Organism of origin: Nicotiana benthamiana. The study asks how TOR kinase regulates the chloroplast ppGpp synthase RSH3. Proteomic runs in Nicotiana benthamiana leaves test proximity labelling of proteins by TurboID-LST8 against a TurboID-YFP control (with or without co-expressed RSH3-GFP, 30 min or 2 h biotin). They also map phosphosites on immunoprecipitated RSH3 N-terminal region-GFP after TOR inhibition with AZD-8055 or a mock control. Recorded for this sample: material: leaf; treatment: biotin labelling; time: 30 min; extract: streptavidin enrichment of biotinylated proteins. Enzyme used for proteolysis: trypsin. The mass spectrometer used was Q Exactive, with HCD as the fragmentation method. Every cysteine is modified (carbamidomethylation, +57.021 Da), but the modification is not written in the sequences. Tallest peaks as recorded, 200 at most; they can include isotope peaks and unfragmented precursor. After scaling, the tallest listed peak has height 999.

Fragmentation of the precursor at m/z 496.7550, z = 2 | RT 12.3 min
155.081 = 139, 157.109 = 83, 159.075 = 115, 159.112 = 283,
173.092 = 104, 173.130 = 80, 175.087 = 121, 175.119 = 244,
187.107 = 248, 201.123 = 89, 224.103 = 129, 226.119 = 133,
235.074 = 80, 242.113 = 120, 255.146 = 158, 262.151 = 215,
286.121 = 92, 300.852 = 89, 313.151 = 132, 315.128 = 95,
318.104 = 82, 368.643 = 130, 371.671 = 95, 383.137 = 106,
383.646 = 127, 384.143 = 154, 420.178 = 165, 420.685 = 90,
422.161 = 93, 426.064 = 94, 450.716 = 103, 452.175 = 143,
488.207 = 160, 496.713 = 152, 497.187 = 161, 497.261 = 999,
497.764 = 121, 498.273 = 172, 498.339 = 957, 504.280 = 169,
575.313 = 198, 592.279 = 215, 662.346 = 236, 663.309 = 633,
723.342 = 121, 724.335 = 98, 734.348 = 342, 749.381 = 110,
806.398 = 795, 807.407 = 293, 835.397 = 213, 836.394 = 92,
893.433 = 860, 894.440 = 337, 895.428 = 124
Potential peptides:
#1 VSGSSALESR (99%)
Theoretical neutral mass: 991.4934 Da
Precursor error: +2.0 ppm
Share of listed intensity explained: 38%
Measured neutral mass: 991.495 Da
Order not fixed by the main ion series: L7-E8
Annotated peaks: 157.109 (y1-H2O) | 159.075 (SA internal) | 159.112 (a2) | 175.119 (y1) | 187.107 (b2) | 226.119 (b3-H2O) | 262.151 (y2) | 313.151 (b4-H2O) | 504.280 (y4) | 575.313 (y5) | 662.346 (y6) | 749.381 (y7) | 806.398 (y8) | 807.407 (y8 isotope) | 893.433 (y9) | 894.440 (y9 isotope)